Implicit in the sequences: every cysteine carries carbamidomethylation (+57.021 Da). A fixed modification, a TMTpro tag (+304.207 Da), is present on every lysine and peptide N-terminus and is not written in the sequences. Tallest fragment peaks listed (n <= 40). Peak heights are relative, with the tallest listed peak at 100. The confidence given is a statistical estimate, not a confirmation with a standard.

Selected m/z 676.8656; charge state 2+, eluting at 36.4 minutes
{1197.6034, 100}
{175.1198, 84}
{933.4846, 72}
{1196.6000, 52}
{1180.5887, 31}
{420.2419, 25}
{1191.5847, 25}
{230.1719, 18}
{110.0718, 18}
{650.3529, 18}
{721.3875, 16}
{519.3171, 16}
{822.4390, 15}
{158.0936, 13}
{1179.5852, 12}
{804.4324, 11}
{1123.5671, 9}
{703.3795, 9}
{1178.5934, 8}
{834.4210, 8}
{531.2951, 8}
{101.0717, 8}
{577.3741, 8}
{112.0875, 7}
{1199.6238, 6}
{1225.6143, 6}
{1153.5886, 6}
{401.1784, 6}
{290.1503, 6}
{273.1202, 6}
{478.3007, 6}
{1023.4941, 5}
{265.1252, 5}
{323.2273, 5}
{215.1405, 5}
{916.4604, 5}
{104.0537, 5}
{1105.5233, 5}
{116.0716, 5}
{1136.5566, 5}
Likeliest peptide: DVMATLQDR
Confidence in the match: almost certain, 99%
Other candidates: none in contention
Modifications: only the fixed ones | Calculated monoisotopic mass: 1351.7090 Da | Mass error: +5.6 ppm | Explained intensity: 52% | Bonds covered: 7 of 8 | Taxon: Mus musculus | Neutral mass: 1351.717 Da
Interpreted peaks:
m/z 175.1198: y1
m/z 290.1503: y2
m/z 531.2951: y4
m/z 703.3795: y6
m/z 834.4210: y7
m/z 933.4846: y8
m/z 420.2419: b1
m/z 519.3171: b2
m/z 650.3529: b3
m/z 721.3875: b4
m/z 822.4390: b5
m/z 1178.5934: b8
m/z 158.0936: y1-NH3
m/z 273.1202: y2-NH3
m/z 401.1784: y3-NH3
m/z 916.4604: y8-NH3
m/z 804.4324: b5-H2O
m/z 215.1405: int(TL)
m/z 101.0717: Q immonium
m/z 104.0537: M immonium
m/z 112.0875: R-NH3 immonium

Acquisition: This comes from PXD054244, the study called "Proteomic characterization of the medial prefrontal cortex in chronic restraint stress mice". Sample: Mus musculus. Conditions of this sample: material: medial prefrontal cortex. The proteins had been digested by trypsin. Instrument of acquisition: Orbitrap Fusion Lumos.